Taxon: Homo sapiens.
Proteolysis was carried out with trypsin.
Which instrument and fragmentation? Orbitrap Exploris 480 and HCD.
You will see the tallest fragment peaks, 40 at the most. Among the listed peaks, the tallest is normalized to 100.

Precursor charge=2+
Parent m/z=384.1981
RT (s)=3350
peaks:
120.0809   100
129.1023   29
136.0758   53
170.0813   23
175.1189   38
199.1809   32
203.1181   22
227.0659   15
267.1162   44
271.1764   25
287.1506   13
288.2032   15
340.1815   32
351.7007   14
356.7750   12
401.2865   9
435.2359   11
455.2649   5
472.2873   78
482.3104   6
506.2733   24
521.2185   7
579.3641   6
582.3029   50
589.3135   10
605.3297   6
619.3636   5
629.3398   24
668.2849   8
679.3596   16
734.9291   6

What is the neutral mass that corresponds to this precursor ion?
766.382 Da; that is (m/z − 1.00728) times 2.

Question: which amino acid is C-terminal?
R, arginine.

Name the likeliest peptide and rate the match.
{"GFGAM[Oxidation]LR": "98%"}

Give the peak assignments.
[(120.0809, "immonium F"), (175.1189, "y1"), (271.1764, "y2-NH3"), (288.2032, "y2"), (435.2359, "y3"), (506.2733, "y4")]